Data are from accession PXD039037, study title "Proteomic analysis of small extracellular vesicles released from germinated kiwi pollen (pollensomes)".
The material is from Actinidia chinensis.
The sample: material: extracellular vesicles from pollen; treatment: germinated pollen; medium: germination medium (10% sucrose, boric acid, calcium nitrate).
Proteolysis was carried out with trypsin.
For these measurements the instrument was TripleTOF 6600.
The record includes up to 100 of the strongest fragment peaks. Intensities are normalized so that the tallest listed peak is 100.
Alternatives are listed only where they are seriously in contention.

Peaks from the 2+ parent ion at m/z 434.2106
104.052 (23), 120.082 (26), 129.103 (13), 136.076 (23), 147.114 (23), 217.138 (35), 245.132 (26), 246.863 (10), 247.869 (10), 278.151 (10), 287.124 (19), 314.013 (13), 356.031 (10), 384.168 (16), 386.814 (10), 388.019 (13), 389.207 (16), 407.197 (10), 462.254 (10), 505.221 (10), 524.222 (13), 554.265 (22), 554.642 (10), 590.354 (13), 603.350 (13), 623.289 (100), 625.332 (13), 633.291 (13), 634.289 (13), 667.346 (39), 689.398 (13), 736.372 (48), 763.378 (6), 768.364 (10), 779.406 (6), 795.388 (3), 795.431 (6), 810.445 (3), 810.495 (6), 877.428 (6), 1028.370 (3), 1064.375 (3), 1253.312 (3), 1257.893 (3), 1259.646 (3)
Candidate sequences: {"MIVDMMK": 0.99}
PTMs: none | Chemical formula: C36H66N8O10S3 | Mass error: +0.3 ppm | Intensity explained: 42% | Bond coverage: 5 of 6 | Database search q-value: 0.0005 | Measured neutral mass: 866.407 Da
Interpreted peaks: 623.289 y5; 736.372 y6; 217.138 a2; 245.132 b2; 104.052 imm. M; 147.114 y1; 129.103 y1-H2O; 524.222 y4; 278.151 y2